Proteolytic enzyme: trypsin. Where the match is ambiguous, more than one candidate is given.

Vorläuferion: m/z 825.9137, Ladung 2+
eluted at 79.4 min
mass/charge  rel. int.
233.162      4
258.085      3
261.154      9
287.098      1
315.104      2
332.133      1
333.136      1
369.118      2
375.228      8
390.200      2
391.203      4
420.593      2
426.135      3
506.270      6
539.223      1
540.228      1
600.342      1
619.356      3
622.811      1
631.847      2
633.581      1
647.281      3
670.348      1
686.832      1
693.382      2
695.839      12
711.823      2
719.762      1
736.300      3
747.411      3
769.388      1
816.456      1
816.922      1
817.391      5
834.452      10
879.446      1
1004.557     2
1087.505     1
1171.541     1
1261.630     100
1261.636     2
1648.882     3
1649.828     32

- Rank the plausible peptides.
  LFEPC(cam)GLSQLMSLR
How sure: 99%
Could also be: none found

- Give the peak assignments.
  a2 = 233.16; b2 = 261.15; y3 = 375.23; b3 = 390.20; y4 = 506.27; y5 = 619.36; y11-NH3^2 = 622.81; b5 = 647.28; y12-H2O^2 = 686.83; y12^2 = 695.84; y6 = 747.41; y13^2 = 769.39; p-H2O^2 = 816.92; b7 = 817.39; y7 = 834.45; y9 = 1004.56; y11 = 1261.64

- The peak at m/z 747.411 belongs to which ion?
  The peak at m/z 747.411 is the ion y6, which here means the last 6 residues (QLMSLR), charge 1+.